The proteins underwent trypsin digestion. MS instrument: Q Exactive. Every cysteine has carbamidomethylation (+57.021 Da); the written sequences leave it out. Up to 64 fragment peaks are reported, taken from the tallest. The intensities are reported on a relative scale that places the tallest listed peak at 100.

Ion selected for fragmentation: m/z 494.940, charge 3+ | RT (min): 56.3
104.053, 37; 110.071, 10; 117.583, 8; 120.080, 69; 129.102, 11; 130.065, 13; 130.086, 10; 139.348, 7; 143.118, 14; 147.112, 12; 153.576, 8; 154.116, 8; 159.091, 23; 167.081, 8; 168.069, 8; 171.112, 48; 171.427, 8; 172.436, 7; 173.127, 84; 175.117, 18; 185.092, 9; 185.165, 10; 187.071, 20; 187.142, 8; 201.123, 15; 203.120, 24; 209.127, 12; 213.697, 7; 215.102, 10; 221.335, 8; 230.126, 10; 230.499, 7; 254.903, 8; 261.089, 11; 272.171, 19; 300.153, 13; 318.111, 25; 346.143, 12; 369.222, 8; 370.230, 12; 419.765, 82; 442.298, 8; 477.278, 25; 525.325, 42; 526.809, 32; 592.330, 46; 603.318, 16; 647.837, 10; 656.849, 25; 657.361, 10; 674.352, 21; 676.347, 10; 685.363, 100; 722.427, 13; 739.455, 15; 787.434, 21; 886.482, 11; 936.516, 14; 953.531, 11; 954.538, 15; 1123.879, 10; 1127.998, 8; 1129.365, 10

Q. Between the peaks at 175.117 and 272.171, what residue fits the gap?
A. The observed gap, 97.054, agrees with the residue mass of proline (P), 97.053.

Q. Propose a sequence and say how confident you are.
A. IGEMVDVTIPRPR
How sure: 99%

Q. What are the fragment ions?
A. 104.053 -> imm(M), 143.118 -> a(2), 171.112 -> b(2), 173.127 -> int VT-CO, 175.117 -> y(1), 187.071 -> int GE, 201.123 -> int VT, 215.102 -> int VD, 261.089 -> int EM, 272.171 -> y(2), 300.153 -> b(3), 318.111 -> int GEM, 346.143 -> int MVD, 370.230 -> y(6)²⁺, 419.765 -> y(7)²⁺, 477.278 -> y(8)²⁺, 525.325 -> y(4), 526.809 -> y(9)²⁺, 592.330 -> y(10)²⁺, 647.837 -> y(11)-H2O²⁺, 656.849 -> y(11)²⁺, 676.347 -> y(12)-H2O²⁺, 685.363 -> y(12)²⁺, 722.427 -> y(6)-NH3, 739.455 -> y(6), 936.516 -> y(8)-NH3